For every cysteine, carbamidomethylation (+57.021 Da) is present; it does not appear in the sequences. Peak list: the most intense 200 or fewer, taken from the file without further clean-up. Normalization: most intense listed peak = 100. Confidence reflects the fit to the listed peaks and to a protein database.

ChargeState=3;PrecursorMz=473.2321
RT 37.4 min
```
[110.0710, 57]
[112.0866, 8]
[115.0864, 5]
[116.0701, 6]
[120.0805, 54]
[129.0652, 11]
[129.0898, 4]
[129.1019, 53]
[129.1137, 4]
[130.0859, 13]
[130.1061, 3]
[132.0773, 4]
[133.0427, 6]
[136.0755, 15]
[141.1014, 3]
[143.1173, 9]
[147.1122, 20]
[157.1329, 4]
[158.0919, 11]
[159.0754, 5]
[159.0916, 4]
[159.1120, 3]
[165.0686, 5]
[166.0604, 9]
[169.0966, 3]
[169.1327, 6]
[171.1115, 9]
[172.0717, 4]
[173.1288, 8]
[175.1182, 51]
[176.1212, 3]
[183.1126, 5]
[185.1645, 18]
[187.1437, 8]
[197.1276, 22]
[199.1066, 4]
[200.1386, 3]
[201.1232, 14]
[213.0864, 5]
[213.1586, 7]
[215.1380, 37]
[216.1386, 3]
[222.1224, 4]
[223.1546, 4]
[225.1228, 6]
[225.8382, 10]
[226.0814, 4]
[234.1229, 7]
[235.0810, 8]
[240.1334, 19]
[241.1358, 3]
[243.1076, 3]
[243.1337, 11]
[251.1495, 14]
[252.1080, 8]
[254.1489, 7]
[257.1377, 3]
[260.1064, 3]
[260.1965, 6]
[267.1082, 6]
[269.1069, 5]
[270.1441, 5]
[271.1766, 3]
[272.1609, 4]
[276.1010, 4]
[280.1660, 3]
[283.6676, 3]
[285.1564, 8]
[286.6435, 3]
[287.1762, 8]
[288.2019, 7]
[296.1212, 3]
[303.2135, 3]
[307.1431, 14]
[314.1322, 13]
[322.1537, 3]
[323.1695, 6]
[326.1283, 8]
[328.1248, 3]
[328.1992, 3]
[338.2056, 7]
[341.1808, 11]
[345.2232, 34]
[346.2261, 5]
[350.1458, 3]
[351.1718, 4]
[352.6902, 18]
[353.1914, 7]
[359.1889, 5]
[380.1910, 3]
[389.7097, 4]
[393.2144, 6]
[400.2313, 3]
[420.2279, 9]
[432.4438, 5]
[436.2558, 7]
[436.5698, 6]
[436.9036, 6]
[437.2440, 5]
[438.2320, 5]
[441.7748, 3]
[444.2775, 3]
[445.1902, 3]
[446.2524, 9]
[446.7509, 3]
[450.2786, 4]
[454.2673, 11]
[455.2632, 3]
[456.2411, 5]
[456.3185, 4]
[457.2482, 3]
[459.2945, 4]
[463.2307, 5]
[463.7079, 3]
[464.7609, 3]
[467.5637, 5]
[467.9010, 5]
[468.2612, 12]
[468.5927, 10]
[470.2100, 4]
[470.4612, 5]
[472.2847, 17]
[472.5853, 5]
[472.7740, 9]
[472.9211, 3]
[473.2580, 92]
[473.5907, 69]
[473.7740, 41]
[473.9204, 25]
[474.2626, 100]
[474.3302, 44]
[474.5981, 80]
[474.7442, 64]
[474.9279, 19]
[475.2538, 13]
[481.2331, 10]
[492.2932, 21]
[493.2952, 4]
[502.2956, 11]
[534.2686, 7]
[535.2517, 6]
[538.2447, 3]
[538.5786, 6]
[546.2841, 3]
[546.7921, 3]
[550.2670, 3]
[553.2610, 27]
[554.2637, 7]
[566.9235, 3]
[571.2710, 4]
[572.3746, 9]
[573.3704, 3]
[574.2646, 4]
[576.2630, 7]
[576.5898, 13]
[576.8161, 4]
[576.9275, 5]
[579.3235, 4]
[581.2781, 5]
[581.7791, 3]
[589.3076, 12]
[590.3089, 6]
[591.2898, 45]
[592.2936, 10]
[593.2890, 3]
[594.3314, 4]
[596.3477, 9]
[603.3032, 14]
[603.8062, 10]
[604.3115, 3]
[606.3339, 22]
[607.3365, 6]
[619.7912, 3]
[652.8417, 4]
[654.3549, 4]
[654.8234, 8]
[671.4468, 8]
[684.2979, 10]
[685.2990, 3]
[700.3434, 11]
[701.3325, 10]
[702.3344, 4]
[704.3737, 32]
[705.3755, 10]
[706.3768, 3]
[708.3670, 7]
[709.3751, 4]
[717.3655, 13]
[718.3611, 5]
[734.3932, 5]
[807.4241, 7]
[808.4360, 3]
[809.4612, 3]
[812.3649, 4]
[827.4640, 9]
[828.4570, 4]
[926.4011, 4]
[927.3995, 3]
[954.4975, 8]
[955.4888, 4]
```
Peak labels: nothing assigned
Leading candidate: no peptide assigned

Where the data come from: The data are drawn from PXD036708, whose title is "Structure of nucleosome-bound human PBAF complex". The sample was sourced from Homo sapiens. Conditions of this sample: strain: Expi293F; material: purified recombinant PBAF complex bound to acetylated nucleosome; treatment: DSS cross-linking with ADP-BeF3. The digestion used trypsin. Measured on Q Exactive (HCD).